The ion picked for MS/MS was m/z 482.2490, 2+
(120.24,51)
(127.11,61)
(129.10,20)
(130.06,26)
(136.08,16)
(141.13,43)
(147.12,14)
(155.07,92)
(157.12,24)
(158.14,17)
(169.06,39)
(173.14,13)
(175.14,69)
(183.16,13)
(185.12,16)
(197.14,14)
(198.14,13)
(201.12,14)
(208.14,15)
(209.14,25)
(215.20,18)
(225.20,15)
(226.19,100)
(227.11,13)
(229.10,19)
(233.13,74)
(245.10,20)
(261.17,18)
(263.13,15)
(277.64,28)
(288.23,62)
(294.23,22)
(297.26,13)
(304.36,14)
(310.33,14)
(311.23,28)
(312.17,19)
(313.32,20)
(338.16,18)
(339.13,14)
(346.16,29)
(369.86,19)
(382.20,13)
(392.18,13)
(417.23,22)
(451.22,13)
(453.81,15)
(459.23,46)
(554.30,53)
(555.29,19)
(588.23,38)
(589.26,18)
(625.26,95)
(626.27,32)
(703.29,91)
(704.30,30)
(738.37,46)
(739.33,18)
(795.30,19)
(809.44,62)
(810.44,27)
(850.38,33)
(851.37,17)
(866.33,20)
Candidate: KPLAEPT[Phospho]K
Reliability: uncertain
Alternatives: -
Observed mass: 962.483 Da
Fragment matches: 129.10 is y1-H2O | 130.06 is y1-NH3 | 147.12 is y1 | 208.14 is b2-H2O | 209.14 is b2-NH3 | 226.19 is b2 | 277.64 is y4²⁺ | 311.23 is a3 | 313.32 is y5²⁺ | 554.30 is y4 | 555.29 is y4+i | 625.26 is y5 | 626.27 is y5+i | 738.37 is y6 | 739.33 is y6+i

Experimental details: Source organism: Mus musculus. For these measurements the instrument was Orbitrap Fusion Lumos. The fragment scans are low resolution (about ±0.5 m/z).